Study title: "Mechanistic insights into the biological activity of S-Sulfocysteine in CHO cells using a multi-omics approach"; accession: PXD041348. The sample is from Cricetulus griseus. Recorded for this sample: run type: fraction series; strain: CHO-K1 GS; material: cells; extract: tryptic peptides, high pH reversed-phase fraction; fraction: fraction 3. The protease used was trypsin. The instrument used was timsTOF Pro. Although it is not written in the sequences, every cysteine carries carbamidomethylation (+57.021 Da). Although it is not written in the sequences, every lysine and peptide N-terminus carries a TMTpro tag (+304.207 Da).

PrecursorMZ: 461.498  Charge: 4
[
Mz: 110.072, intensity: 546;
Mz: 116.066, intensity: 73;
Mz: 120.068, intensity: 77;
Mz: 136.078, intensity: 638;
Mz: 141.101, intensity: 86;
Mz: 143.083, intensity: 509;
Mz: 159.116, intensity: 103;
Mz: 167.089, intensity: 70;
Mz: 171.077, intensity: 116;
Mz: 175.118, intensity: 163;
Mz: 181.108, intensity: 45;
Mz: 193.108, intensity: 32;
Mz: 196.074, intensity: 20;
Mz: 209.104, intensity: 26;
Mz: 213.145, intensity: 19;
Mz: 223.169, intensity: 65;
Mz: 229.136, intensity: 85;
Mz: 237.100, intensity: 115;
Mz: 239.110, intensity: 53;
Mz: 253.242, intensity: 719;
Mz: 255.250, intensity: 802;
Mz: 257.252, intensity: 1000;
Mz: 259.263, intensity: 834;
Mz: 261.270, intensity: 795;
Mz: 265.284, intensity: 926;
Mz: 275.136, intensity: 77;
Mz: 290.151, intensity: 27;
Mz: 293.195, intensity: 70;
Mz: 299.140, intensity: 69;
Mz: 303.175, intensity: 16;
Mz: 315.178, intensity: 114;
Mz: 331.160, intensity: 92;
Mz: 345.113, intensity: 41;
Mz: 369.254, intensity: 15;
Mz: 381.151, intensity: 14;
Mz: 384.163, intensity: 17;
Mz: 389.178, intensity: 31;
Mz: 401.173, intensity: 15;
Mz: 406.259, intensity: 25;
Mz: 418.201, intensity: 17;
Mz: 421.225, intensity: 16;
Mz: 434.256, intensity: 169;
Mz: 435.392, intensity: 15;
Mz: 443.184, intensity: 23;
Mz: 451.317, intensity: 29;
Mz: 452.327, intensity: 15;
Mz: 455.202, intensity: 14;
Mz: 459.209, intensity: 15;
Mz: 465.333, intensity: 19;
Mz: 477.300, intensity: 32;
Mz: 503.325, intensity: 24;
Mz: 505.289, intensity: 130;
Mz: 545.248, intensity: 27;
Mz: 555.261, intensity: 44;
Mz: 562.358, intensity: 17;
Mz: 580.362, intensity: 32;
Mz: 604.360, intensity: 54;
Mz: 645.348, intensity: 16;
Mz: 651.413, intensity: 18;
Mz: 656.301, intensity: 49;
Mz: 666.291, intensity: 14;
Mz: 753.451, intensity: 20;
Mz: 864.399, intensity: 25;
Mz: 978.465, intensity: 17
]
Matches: {"EAVVYLAHTHDGAR": "confident"}
Molecular formula: C75[13C]7H128N22[15N]2O24
Theoretical neutral mass: 1841.9709 Da
Share of listed intensity explained: 21%
Backbone bonds with an ion: 9 of 13
Precursor neutral mass: 1841.963 Da
Residues whose order the peaks leave open: V4-L6, A7-H8, G12-A13
Peak annotations: 110.072 -> imm(H) | 136.078 -> imm(Y) | 175.118 -> y1 | 303.175 -> y3 | 381.151 -> int HDGA | 401.173 -> y4-NH3 | 406.259 -> a1 | 418.201 -> y4 | 434.256 -> b1 | 477.300 -> a2 | 505.289 -> b2 | 555.261 -> y5 | 604.360 -> b3 | 656.301 -> y6 | 864.399 -> y8